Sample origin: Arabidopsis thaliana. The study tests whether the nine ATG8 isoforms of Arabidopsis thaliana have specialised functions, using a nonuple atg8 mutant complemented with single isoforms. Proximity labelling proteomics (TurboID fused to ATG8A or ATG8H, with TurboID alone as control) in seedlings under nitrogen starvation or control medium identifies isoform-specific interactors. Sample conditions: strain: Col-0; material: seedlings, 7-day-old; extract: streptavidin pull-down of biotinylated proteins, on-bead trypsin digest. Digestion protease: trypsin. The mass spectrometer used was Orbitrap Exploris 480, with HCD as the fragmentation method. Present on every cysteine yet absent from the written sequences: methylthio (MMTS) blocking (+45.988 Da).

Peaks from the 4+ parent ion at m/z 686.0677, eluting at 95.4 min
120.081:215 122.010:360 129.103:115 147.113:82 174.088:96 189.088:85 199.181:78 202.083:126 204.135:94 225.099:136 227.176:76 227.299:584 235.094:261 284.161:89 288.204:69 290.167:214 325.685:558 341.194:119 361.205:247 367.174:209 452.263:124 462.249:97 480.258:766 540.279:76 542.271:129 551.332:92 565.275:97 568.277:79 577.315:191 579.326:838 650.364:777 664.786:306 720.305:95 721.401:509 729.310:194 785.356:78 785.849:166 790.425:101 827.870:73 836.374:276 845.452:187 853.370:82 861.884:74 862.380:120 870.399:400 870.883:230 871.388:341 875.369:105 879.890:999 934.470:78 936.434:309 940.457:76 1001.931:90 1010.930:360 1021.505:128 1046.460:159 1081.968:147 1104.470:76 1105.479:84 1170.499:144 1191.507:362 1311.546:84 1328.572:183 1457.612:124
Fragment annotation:
m/z 147.113: y1
m/z 204.135: y2
m/z 341.194: y3
m/z 542.271: y5
m/z 785.356: y7
m/z 1104.470: y9
m/z 1191.507: y10
m/z 1328.572: y11
m/z 664.786: y11(2+)
m/z 1457.612: y12
m/z 729.310: y12(2+)
m/z 785.849: y13(2+)
m/z 836.374: y14(2+)
m/z 879.890: y15(2+)
m/z 936.434: y16(2+)
m/z 1010.930: y17(2+)
m/z 1081.968: y19(2+)
m/z 225.099: b2
m/z 367.174: b4
m/z 480.258: b5
m/z 579.326: b6
m/z 290.167: b6(2+)
m/z 650.364: b7
m/z 325.685: b7(2+)
m/z 721.401: b8
m/z 361.205: b8(2+)
m/z 870.399: b9
m/z 129.103: y1-H2O
m/z 1311.546: y11-NH3
m/z 720.305: y12-H2O(2+)
m/z 870.883: y15-H2O(2+)
m/z 1001.931: y17-H2O(2+)
m/z 462.249: b5-H2O
m/z 452.263: a5
m/z 551.332: a6
m/z 174.088: internal SN-CO
m/z 189.088: internal ST
m/z 202.083: internal SN
m/z 871.388: y15-H2O(2+) iso1
m/z 1105.479: y9 iso1
Match: HSAALVAACISTIEHSTW(+31.99)NESNHGK, very likely
PTMs: dioxidation on W18; Elemental formula: C114H177N35O40S2; Monoisotopic mass: 2740.2333 Da; Share of listed intensity explained: 75%; Cleavages seen: 19 of 24; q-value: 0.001; Residues the ladder does not order: H1-S2, T17-W18, N19-E20, S21-N22